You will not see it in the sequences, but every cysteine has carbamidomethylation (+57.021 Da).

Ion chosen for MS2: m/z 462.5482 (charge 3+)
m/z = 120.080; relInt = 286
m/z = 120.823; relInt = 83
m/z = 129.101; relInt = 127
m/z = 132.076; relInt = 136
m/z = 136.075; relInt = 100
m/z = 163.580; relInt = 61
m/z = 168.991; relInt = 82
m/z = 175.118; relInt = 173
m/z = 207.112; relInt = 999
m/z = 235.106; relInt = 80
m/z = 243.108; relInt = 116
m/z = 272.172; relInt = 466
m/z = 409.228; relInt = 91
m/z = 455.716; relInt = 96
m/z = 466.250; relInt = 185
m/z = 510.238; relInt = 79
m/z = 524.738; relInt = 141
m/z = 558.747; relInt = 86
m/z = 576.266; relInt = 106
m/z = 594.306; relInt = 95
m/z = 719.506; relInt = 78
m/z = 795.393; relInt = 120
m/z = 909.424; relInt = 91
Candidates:
1. SFNQNSNQGHPR (confidence 0.99)
Chemical formula: C56H84N22O20 | Theoretical neutral mass: 1384.6232 Da | Bonds covered: 7 of 11 | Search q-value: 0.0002 | Organism: Caenorhabditis elegans
Fragment assignments: imm(F) 120.08; y1+ 175.12; a2+ 207.11; b2+ 235.11; int(NQ) 243.11; y2+ 272.17; y3+ 409.23; y4+ 466.25; y9-H2O++ 510.24; y10++ 576.27; y5+ 594.31; y8+ 909.42

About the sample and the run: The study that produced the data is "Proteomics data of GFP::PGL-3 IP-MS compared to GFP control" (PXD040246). Taxonomy: Caenorhabditis elegans. Recorded for this sample: material: embryos; treatment: heat stress (26 °C); extract: GFP-Trap immunoprecipitation. Enzyme: trypsin. These are HCD spectra acquired on Orbitrap Exploris 480.